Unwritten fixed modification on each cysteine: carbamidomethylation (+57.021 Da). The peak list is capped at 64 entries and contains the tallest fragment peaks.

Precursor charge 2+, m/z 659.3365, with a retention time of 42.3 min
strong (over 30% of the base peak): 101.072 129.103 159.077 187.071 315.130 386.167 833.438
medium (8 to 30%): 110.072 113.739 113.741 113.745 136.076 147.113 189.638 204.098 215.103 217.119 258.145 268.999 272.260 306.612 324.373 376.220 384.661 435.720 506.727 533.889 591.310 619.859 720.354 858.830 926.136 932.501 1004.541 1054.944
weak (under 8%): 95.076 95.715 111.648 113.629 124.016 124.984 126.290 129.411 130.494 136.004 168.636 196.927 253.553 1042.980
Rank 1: DAQAVIESQTQK
Assignment confidence: 99%
Error: +0.9 ppm; Neutral mass: 1316.658 Da; Order not shown by the fragments: D1-A2, S8-Q9, T10-Q11
Fragment matches: imm. Q 101.072 | y1-H2O+ 129.103 | y1+ 147.113 | a2+ 159.077 | b2+ 187.071 | y2-NH3+ 258.145 | b3+ 315.130 | y3+ 376.220 | b4+ 386.167 | y5+ 591.310 | y6+ 720.354 | y7+ 833.438 | y8+ 932.501

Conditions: The protease used was trypsin. Instrument used: Q Exactive.